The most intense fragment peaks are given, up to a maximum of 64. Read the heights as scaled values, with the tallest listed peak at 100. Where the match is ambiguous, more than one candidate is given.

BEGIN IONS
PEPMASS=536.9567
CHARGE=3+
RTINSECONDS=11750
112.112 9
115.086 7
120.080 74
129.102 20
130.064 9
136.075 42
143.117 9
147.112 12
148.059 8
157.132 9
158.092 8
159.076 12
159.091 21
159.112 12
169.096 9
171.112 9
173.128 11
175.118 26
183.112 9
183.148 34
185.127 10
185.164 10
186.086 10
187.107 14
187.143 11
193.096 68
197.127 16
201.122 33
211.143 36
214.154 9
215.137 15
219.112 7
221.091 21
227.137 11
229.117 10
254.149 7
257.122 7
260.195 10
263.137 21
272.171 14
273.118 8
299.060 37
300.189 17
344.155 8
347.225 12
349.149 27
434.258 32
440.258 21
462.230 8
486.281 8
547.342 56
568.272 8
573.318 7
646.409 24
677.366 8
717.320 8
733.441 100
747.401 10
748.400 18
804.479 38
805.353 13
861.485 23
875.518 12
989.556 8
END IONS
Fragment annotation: 733.441 -> y7, 193.096 -> a2, 547.342 -> y5, 136.075 -> imm. Y, 804.479 -> y8, 201.122 -> int LS, 434.258 -> y4, 349.149 -> b3, 646.409 -> y6, 221.091 -> b2, 129.102 -> y1-18, 300.189 -> int SVL, 187.107 -> int SV, 159.112 -> int SV-28, 147.112 -> y1, 347.225 -> y3, 875.518 -> y9, 159.076 -> int SA, 173.128 -> int LS-28, 260.195 -> y2, 186.086 -> int AN, 169.096 -> int SV-18, 183.112 -> int LS-18, 273.118 -> int SAN, 462.230 -> b4, 158.092 -> int AN-28, 344.155 -> int SANA, 717.320 -> b7-17, 989.556 -> y10, 486.281 -> y10-18^2+, 257.122 -> int ANA
Interpretation: GYQLSANAASVLSSLK
Confidence: secure
Modified residues: none | Precursor mass error: -2.2 ppm | Bonds covered: 13 of 15 | Neutral mass: 1607.848 Da | Cleavage: one end was not made by the enzyme

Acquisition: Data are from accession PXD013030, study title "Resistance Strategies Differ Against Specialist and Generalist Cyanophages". Proteolysis: trypsin. The spectra come from Q Exactive, and fragmentation was by HCD.